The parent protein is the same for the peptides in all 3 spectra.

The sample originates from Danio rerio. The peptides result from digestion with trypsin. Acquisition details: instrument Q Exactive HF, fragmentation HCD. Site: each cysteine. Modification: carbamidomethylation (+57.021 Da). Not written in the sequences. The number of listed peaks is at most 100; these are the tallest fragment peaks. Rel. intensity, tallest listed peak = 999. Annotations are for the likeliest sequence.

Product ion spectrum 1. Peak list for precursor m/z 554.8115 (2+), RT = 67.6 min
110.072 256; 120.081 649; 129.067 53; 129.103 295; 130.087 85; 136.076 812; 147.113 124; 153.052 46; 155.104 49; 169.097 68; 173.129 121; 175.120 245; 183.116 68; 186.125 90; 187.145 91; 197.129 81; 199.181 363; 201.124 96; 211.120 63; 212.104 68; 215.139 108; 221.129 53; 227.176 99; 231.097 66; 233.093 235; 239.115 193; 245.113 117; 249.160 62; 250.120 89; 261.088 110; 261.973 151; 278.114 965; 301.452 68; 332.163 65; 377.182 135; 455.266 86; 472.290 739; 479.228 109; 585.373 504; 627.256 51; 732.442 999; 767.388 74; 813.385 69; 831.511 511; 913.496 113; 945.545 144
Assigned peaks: 175.120 (y1 +R); 472.290 (y4 +PSL); 585.373 (y5 +L); 732.442 (y6 +F); 831.511 (y7 +V); 278.114 (b2 +YN); 377.182 (b3 +V); 455.266 (y4-NH3); 261.088 (b2-NH3); 250.120 (a2); 173.129 (int. SL-CO); 201.124 (int. SL); 120.081 (F immonium); 136.076 (Y immonium)
Top candidate: YNVFLPSLR, 0.99

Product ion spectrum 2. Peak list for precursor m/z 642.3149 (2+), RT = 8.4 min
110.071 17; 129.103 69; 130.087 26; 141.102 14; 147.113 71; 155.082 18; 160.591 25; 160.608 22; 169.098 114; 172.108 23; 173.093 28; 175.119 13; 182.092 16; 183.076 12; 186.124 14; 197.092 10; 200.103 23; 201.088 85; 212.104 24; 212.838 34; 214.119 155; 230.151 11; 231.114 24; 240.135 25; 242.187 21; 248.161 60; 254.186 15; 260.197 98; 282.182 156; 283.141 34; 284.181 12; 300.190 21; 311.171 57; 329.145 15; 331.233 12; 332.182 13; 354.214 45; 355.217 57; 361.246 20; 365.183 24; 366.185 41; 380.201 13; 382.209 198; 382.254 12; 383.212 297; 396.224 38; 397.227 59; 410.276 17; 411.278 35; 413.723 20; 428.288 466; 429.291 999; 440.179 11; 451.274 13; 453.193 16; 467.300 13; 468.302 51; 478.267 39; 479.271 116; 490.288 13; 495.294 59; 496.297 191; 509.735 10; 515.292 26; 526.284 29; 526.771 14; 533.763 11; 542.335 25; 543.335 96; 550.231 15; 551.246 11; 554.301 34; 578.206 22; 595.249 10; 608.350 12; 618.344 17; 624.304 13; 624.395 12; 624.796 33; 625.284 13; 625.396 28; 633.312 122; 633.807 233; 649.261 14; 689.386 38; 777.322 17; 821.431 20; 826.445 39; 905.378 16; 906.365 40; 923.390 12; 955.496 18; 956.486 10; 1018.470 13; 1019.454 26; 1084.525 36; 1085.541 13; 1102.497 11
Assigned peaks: 147.113 (y1 +K); 248.161 (y2 +T); 361.246 (y3 +L); 490.288 (y4 +E); 618.344 (y5 +Q); 689.386 (y6 +A); 826.445 (y7 +H); 413.723 (y7^2); 955.496 (y8 +E); 1084.525 (y9 +E); 200.103 (b2 +QA); 329.145 (b3 +E); 595.249 (b5 +EH); 923.390 (b8 +AQE); 129.103 (y1-H2O); 130.087 (y1-NH3); 230.151 (y2-H2O); 533.763 (y9-H2O^2); 182.092 (b2-H2O); 183.076 (b2-NH3); 440.179 (b4-H2O); 649.261 (b6-NH3); 777.322 (b7-NH3); 905.378 (b8-H2O); 906.365 (b8-NH3); 453.193 (b8-H2O^2); 1018.470 (b9-H2O); 1019.454 (b9-NH3); 509.735 (b9-H2O^2); 172.108 (a2); 633.312 (parent-H2O^2); 633.807 (parent-NH3^2); 110.071 (H immonium)
Top candidate: QAEEHAQELTK, 0.99

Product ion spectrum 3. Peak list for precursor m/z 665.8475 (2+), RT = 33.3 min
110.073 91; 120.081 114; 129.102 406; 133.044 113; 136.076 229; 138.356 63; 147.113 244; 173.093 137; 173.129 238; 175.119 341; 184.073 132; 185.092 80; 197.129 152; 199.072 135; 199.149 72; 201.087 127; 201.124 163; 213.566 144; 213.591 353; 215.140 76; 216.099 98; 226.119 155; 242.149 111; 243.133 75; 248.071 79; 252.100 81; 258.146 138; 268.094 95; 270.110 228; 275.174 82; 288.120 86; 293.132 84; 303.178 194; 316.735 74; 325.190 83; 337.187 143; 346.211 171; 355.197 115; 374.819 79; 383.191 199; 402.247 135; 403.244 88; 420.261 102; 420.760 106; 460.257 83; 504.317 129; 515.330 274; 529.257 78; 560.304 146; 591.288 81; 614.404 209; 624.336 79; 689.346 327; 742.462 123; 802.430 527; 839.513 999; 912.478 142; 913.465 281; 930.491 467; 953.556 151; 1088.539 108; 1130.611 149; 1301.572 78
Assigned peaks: 147.113 (y1 +K); 275.174 (y2 +Q); 346.211 (y3 +A); 560.304 (y5 +DV); 689.346 (y6 +E); 802.430 (y7 +L); 930.491 (y8 +Q); 1130.611 (y10 +SI); 201.087 (b2 +EA); 288.120 (b3 +S); 529.257 (b5 +IQ); 129.102 (y1-H2O); 258.146 (y2-NH3); 912.478 (y8-H2O); 913.465 (y8-NH3); 270.110 (b3-H2O); 383.191 (b4-H2O); 624.336 (b6-H2O); 173.093 (a2)
Top candidate: EASIQLEDVAQK, 0.99

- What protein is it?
  Laminin subunit alpha-3 (lama3, A0A8M9Q7C5).